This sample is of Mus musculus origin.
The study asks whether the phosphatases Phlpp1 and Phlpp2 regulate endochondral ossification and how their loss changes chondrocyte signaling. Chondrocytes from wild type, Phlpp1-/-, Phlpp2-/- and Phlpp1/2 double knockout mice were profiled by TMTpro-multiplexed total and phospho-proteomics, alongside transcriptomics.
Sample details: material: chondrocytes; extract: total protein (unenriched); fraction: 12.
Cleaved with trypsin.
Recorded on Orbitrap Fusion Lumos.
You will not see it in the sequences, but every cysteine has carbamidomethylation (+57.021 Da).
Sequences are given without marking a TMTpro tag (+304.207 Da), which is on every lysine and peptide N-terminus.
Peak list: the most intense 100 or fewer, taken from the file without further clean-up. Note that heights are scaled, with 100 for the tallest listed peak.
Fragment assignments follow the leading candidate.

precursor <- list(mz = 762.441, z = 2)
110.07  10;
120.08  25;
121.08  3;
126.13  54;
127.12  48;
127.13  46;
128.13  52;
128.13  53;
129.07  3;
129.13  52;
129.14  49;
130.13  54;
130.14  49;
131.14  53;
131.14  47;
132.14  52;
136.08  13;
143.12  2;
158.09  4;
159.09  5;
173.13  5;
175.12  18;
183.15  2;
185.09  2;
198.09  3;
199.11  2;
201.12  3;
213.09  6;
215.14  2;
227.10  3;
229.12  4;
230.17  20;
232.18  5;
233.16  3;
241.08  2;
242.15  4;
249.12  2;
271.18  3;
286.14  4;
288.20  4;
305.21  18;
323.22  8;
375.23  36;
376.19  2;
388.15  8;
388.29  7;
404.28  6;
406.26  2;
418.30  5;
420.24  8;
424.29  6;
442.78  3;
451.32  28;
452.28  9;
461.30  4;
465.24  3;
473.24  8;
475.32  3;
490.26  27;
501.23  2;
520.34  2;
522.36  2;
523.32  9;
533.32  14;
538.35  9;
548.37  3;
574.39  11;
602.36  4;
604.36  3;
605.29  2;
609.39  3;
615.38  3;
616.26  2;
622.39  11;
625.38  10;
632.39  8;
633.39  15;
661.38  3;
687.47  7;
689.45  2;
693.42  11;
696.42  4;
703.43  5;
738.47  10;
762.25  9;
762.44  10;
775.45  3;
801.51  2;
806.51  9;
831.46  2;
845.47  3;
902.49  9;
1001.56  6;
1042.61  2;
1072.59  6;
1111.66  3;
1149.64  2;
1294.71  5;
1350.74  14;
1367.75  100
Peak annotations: {"175.12": "y1 +R", "288.20": "y2 +I", "375.23": "y3 +S", "490.26": "y4 +D", "605.29": "y5 +D", "831.46": "y7 +LL", "902.49": "y8 +A", "1001.56": "y9 +V", "1072.59": "y10 +A", "452.28": "b1 +F", "523.32": "b2 +A", "622.39": "b3 +V", "693.42": "b4 +A", "806.51": "b5 +L", "1149.64": "b8 +LDD", "158.09": "y1-NH3", "271.18": "y2-NH3", "473.24": "y4-NH3", "424.29": "a1", "762.44": "prec(2+)", "242.15": "AVA internal", "120.08": "immonium F", "305.21": "intact tag", "126.13": "reporter ion", "127.12": "reporter ion", "127.13": "reporter ion", "128.13": "reporter ion", "128.13": "reporter ion", "129.13": "reporter ion", "129.14": "reporter ion", "130.13": "reporter ion", "130.14": "reporter ion", "131.14": "reporter ion", "131.14": "reporter ion", "132.14": "reporter ion", "121.08": "immonium F 13C"}
Match: FAVALLDDSIR (0.99)
Mods: only the fixed ones | Elemental formula: C63[13C]7H115N15[15N]2O20 | Monoisotopic mass: 1522.8680 Da | Intensity explained: 65% | Bond coverage: 10 of 10 | Protein match: Aladin (Aaas, P58742) | Residues: 166-176 | Taxon: Mus musculus | Residues the ladder does not order: none